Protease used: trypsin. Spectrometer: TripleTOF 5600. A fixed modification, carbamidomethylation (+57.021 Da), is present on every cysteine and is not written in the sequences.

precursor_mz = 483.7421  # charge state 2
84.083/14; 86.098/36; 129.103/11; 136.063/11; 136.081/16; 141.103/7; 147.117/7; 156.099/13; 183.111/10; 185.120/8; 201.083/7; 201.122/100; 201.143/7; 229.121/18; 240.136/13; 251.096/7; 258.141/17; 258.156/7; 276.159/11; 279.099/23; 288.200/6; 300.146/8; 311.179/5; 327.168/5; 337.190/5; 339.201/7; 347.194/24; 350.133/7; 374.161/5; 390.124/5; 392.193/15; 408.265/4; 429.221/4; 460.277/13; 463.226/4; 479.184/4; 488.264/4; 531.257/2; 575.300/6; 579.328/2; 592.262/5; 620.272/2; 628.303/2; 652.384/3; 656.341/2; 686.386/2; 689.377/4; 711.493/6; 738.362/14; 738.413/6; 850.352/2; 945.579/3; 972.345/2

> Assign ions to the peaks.
201.12 = a2, 86.10 = imm(L/I), 347.19 = y3, 279.10 = internal-YD, 229.12 = b2, 258.14 = y2-H2O, 738.36 = y6, 460.28 = y4, 129.10 = y1-H2O, 276.16 = y2, 575.30 = y5

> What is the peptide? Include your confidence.
DIYDIAEK
Confidence: almost certain, 99%

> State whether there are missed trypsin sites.
None were missed.

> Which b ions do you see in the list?
b2.